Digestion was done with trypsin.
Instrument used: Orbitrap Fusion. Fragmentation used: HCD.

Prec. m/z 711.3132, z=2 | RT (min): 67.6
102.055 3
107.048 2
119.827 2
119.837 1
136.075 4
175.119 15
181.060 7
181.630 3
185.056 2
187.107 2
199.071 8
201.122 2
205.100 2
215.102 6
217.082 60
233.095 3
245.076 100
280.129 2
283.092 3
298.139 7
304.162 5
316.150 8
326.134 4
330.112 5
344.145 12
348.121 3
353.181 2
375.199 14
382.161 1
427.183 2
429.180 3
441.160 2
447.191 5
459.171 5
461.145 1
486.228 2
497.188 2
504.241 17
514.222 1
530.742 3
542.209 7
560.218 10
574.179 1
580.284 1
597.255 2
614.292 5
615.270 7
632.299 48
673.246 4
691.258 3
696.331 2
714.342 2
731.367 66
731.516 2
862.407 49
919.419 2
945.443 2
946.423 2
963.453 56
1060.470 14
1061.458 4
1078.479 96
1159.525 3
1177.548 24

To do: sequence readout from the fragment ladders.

Precursor record: m/z 711.3132 | charge 2+ | neutral mass 1420.612 Da.

y ladder (C-terminus first), start = water + proton (19.018):
y1 175.119: +156.101 = R
y2 304.162: +129.043 = E
y3 375.199: +71.037 = A
y4 504.241: +129.042 = E
y5 632.299: +128.058 = Q
y6 731.367: +99.068 = V
y7 862.407: +131.040 = M
y8 963.453: +101.046 = T
y9 1078.479: +115.026 = D
y10 1177.548: +99.069 = V
Last y ion to MH+: 244.07 = possibly D + E, or M(+15.99) + P (order not shown)

With a proton (1.007) as the starting point, the b ladder from the N-terminus reads:
b2 245.076: +244.069 = possibly D + E, or M(+15.99) + P (order not shown)
b3 344.145: +99.069 = V
b4 459.171: +115.026 = D
b5 560.218: +101.047 = T
b6 691.258: +131.040 = M

The steps fix <244.069>VDTMVQEAER, where a mass stands for residues that they leave open.

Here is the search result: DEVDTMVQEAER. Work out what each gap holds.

DE accounts for the 244.069 gap (calc. 244.070).
Total: 1420.614 Da calculated, 1420.612 Da from the precursor.

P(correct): 0.99
Peak assignments:
- b2, 245.076
- y9, 1078.479
- y6, 731.367
- a2, 217.082
- y8, 963.453
- y7, 862.407
- y5, 632.299
- y10, 1177.548
- y4, 504.241
- y1, 175.119
- y3, 375.199
- y9-18, 1060.470
- b3, 344.145
- b5, 560.218
- a3, 316.150
- y5-17, 615.270
- b5-18, 542.209
- int. VD, 215.102
- y5-18, 614.292
- b4, 459.171
- int. VDTM, 447.191
- int. DTM-18, 330.112
- y2, 304.162
- b3-18, 326.134
- b6-18, 673.246
- y9-17, 1061.458
- y9-18(2+), 530.742
- int. TM, 233.095
- int. DTM, 348.121
- b6, 691.258
- imm(E), 102.055
- y8-18, 945.443
- int. TM-28, 205.100
- y4-18, 486.228
- y6-17, 714.342
- b4-18, 441.160
- int. VD-28, 187.107
- y8-17, 946.423